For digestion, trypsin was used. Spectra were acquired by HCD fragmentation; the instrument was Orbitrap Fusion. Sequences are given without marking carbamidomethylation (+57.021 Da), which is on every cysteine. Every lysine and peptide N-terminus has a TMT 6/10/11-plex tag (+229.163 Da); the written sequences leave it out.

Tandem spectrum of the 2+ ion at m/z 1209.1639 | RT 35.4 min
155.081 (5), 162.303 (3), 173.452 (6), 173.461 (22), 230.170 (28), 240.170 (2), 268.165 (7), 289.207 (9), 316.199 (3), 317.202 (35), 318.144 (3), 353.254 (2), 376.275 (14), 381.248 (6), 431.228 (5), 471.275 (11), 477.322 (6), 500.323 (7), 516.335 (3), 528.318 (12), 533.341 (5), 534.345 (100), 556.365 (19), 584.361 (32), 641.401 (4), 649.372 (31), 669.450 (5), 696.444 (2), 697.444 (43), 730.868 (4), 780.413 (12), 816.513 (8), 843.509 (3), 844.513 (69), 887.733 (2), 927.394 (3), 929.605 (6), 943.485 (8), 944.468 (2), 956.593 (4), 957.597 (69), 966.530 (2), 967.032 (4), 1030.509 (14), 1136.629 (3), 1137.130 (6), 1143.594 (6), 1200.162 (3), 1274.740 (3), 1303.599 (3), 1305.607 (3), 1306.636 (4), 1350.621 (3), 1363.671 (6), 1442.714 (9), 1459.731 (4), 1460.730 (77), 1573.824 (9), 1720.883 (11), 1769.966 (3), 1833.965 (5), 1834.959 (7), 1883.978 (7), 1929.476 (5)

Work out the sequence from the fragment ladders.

Precursor (2+) at m/z 1209.1639: neutral mass 2416.313 Da.

y-ion ladder, read starting at the C-terminus, from H2O plus a proton (19.018):
y1 376.275: +357.257 = K(+229.16)
y2 477.322: +101.047 = T
y3 534.345: +57.023 = G
y4 649.372: +115.027 = a gap consistent with D
y5 780.413: +131.041 = M
y7 1030.509: +250.096 = possibly S + Y
y8 1143.594: +113.085 = L/I
y10 1363.671: +220.077 = possibly G + Y
y11 1460.730: +97.059 = P
y12 1573.824: +113.094 = L/I
y13 1720.883: +147.059 = F
y14 1833.965: +113.082 = L/I
MH+ exceeds the last y ion by 583.36, corresponding to an open gap

b ladder (N-terminus first), start = proton (1.007):
b1 317.202: +316.195 = S with the terminal +229.16
b3 471.275: +154.073 = possibly G + P
b4 584.361: +113.086 = L/I
b5 697.444: +113.083 = L/I
b6 844.513: +147.069 = F
b7 957.597: +113.084 = L/I
b? 1274.740: +317.143 = an open gap
b? 1883.978: +609.238 = an open gap
From the last b ion up to MH+ less water: 515.33 = an open gap

Together the steps give S<gap 154.073>LLFLP<gap 220.077>L<gap 250.096>M<gap 115.027>GTK, with each open stretch written as its mass. Mass does not tell L from I, so L stands for either.

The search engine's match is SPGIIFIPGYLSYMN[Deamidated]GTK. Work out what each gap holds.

The gap of 154.073 is PG, calculated 154.074.
The gap of 220.077 is GY, calculated 220.085.
The gap of 250.096 is SY, calculated 250.095.
The gap of 115.027 is N[Deamidated], calculated 115.027.
Peptide mass: 2416.312 Da (calculated).

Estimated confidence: 99%
Explained peaks:
y(1)	376.275
y(2)	477.322
y(3)	534.345
y(4)	649.372
y(5)	780.413
y(7)	1030.509
y(8)	1143.594
y(10)	1363.671
y(11)	1460.730
y(11)(2+)	730.868
y(12)	1573.824
y(13)	1720.883
y(14)	1833.965
b(1)	317.202
b(3)	471.275
b(4)	584.361
b(5)	697.444
b(6)	844.513
b(7)	957.597
b(10)	1274.740
b(15)	1883.978
y(3)-18	516.335
y(11)-18	1442.714
a(1)	289.207
a(4)	556.365
a(5)	669.450
a(6)	816.513
a(7)	929.605
parent-18(2+)	1200.162
int(PG)	155.081
int(PGI)	268.165
int(PGY)	318.144
int(PGII)	381.248
int(IPGY)	431.228
int(PGIIF)	528.318
int(PGIIFI)	641.401
tag ion	230.170
y(14)+i	1834.959